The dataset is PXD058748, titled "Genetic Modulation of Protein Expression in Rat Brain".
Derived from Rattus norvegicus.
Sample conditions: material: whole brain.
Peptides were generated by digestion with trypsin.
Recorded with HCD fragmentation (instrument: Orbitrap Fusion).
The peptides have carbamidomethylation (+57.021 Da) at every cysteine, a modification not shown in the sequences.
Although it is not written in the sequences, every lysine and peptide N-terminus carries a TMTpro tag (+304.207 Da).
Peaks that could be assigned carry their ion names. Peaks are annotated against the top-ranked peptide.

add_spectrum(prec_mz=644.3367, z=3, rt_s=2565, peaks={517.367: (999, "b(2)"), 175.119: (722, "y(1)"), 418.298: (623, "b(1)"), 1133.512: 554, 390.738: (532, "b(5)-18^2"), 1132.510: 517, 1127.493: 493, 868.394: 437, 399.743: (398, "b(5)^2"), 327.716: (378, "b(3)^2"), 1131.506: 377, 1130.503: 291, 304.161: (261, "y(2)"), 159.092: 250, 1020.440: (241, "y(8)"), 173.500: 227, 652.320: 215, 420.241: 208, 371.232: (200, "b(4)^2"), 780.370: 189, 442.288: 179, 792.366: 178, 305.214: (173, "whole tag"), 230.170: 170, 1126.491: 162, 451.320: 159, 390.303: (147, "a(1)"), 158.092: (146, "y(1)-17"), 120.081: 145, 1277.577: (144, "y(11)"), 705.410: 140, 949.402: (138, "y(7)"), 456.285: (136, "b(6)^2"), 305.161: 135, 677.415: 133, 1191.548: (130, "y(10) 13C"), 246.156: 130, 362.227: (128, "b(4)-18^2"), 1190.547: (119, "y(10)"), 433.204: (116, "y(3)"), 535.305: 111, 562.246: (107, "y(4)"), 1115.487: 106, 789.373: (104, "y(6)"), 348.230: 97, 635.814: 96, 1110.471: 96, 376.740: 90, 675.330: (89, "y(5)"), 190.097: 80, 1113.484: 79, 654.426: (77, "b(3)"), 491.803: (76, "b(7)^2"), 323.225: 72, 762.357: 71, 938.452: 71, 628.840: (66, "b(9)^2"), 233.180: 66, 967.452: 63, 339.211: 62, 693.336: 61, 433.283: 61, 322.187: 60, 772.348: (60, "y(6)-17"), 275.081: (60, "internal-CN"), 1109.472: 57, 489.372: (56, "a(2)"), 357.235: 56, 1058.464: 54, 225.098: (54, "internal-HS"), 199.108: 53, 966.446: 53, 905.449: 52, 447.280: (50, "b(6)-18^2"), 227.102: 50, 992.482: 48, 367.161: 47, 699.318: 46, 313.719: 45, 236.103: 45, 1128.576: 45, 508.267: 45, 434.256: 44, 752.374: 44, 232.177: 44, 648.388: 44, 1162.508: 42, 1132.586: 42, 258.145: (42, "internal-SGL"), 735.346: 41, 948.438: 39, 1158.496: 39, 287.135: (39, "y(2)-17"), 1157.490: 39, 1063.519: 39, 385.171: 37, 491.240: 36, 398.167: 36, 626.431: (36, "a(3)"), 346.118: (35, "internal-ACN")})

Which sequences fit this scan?
IVHSGLACNIEEER
P(correct): 99%
Probably co-isolated: DSEGSWFR/2 at m/z 644.32, with y(2) 322.187, y(3) 508.267, y(5) 652.320, b(4) 693.336, b(5) 780.370, y(7) 868.394, b(6) 966.446